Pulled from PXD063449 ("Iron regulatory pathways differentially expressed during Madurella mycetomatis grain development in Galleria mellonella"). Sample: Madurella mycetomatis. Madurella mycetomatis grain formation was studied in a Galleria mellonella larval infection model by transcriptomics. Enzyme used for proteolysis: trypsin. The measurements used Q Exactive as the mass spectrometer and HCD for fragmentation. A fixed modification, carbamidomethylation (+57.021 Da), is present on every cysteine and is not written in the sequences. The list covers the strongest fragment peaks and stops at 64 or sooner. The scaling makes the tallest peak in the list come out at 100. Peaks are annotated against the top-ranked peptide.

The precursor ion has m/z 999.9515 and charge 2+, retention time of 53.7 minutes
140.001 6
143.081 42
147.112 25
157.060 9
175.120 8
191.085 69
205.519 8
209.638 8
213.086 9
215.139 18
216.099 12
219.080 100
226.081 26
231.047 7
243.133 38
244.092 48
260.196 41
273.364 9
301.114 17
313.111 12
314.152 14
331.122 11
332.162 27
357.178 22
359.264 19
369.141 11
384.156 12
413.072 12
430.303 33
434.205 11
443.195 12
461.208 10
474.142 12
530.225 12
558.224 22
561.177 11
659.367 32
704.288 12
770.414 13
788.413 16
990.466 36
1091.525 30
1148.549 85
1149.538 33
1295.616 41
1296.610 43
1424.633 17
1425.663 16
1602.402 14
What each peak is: y1 (147.112), y2 (260.196), y3 (359.264), y4 (430.303), y6 (659.367), y7 (788.413), y9 (990.466), y10 (1091.525), y11 (1148.549), y12 (1295.616), y13 (1424.633), b2 (219.080), b3 (332.162), b4 (461.208), b6 (704.288), y7-H2O (770.414), b3-H2O (314.152), b4-H2O (443.195), b5-NH3 (558.224), a2 (191.085), internal-LE-CO (215.139), internal-EN-CO (216.099), internal-EN-H2O (226.081), internal-LE (243.133), internal-EN (244.092), internal-NDA (301.114), internal-LEN (357.178), internal-DEND (474.142), y12+i (1296.610)
Call: SMLENEFGTSDENDAVLK
Reliability: high, 99%
Elemental formula: C83H131N21O34S | Calculated mass: 1997.8888 Da | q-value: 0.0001 | Neutral mass: 1997.888 Da | Stretches of unproven order: S1-M2, S10-D11, N13-D14